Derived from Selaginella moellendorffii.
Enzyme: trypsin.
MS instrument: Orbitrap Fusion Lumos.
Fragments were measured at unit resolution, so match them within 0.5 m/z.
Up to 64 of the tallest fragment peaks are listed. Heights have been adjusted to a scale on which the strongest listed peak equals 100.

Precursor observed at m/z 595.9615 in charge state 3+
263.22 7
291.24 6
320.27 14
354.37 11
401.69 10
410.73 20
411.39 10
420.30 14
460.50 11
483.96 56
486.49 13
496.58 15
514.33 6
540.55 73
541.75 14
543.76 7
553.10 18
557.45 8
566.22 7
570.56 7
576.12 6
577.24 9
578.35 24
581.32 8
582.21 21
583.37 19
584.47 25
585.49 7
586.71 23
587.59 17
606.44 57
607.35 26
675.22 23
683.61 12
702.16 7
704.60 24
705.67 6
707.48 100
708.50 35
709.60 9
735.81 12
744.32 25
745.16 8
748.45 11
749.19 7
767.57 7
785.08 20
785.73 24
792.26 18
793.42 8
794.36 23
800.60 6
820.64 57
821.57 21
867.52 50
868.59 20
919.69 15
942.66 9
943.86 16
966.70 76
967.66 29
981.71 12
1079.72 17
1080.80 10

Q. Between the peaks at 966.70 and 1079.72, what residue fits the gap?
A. The residue matching the gap of 113.02 is leucine or isoleucine (L/I), residue mass 113.08.

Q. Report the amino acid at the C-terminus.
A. K = lysine.

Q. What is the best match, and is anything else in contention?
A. AQVEEFYVITWESGK
Certainty: high, 99%

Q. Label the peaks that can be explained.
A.
291.24: y3
420.30: y4
606.44: y5
707.48: y6
354.37: y6(2+)
919.69: y8
460.50: y8(2+)
794.36: y13(2+)
557.45: b5
704.60: b6
867.52: b7
966.70: b8
483.96: b8(2+)
1079.72: b9
540.55: b9(2+)
748.45: b12(2+)
792.26: b13(2+)
675.22: b11-H2O(2+)
820.64: y7 or b14(2+)
607.35: y5 13C
705.67: b6 13C
708.50: y6 13C
868.59: b7 13C
967.66: b8 13C
1080.80: b9 13C